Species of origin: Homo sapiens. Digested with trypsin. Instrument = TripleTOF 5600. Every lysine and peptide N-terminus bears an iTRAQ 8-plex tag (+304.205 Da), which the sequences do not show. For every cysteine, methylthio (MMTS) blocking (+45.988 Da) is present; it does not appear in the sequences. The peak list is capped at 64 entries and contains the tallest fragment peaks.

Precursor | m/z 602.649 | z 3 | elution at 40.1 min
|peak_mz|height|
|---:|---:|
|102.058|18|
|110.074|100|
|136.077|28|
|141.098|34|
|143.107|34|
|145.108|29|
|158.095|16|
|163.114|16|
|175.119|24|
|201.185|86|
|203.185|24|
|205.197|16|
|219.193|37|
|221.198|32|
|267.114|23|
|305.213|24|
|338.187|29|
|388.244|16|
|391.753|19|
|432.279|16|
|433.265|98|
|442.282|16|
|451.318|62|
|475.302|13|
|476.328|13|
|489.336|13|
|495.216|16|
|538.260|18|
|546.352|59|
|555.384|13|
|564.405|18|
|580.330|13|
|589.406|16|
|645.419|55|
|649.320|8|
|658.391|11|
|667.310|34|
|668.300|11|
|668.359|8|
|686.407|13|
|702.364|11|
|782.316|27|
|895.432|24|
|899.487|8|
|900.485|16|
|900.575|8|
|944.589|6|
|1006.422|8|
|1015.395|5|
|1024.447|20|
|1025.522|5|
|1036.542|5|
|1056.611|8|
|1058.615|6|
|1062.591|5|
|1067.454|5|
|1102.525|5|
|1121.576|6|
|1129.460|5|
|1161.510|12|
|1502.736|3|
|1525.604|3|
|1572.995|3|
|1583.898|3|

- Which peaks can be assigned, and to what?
  - 110.074: immonium H
- 136.077: immonium Y
- 158.095: y1-NH3
- 175.119: y1
- 305.213: tag ion
- 338.187: y2
- 433.265: b1
- 495.216: internal-HELD
- 538.260: y4
- 546.352: b2
- 645.419: b3
- 667.310: y5
- 782.316: y6
- 895.432: y7
- 1006.422: y8-H2O
- 1024.447: y8
- 1161.510: y9

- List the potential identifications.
  QLVHELDEAEYR
Estimated probability: 0.99

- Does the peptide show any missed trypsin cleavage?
  Count: 0.

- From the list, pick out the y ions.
  y1, y2, y4, y5, y6, y7, y8 and y9.

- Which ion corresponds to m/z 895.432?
  m/z 895.432 is assigned as y7, that is, the last 7 residues (LDEAEYR), charge 1+.

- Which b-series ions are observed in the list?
  b1, b2 and b3.